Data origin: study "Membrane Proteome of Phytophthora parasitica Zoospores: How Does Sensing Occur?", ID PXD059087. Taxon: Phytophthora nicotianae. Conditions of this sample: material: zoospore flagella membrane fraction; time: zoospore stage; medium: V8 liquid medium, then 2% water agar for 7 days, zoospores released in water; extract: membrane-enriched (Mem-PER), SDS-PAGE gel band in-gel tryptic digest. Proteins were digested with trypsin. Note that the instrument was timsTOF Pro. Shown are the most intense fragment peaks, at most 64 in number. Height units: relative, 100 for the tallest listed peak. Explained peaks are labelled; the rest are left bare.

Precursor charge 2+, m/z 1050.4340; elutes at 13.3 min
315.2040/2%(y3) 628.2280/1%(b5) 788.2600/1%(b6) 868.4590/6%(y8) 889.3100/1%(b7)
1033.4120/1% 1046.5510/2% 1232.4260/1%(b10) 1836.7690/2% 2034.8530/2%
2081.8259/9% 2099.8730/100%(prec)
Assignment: TYDTM[+15.9949]C[+57.0215]TNNDPNNN[+0.9840]LPAK, 30%; or TYDTM[+15.9949]C[+57.0215]TNNDPNN[+0.9840]NLPAK, 30%; or TYDTM[+15.9949]C[+57.0215]TNNDPN[+0.9840]NNLPAK, 25%
Same sequence; the site is what is uncertain.
Observed mass: 2098.853 Da